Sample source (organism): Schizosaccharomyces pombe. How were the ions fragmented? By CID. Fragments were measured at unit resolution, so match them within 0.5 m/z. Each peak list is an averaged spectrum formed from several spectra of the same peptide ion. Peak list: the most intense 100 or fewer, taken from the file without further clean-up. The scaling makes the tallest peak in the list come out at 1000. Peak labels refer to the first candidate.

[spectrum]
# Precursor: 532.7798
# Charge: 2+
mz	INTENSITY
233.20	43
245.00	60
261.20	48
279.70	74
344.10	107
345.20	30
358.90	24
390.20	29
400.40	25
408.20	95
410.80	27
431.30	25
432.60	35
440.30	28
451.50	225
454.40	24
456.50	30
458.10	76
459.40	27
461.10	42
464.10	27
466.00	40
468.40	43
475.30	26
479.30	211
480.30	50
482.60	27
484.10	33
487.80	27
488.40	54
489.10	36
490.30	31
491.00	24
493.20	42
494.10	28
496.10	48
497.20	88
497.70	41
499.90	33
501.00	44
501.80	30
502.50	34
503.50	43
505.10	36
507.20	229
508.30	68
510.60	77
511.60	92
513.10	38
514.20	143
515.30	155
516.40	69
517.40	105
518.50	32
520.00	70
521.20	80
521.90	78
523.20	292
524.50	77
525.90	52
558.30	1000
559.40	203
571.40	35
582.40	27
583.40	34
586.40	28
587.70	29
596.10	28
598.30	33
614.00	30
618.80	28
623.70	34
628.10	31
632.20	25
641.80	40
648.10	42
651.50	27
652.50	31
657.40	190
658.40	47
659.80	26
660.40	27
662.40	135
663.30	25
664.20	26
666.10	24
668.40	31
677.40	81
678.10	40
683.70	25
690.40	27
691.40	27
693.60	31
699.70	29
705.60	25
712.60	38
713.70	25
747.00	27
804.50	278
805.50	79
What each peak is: b2 at 261.20; b3 at 408.20; y8(2+) at 451.50; a4 at 479.30; b4 at 507.20; b4 13C at 508.30; y5 at 558.30; y5 13C at 559.40; y6 at 657.40; y6 13C at 658.40; y7 at 804.50; y7 13C at 805.50
Candidate sequences:
  YPFVPANTR (secure, 99%)
Modified residues: none | Molecular formula: C50H73N13O13 | Calculated mass: 1063.5451 Da | Share of listed intensity explained: 39% | Cleavages seen: 4 of 8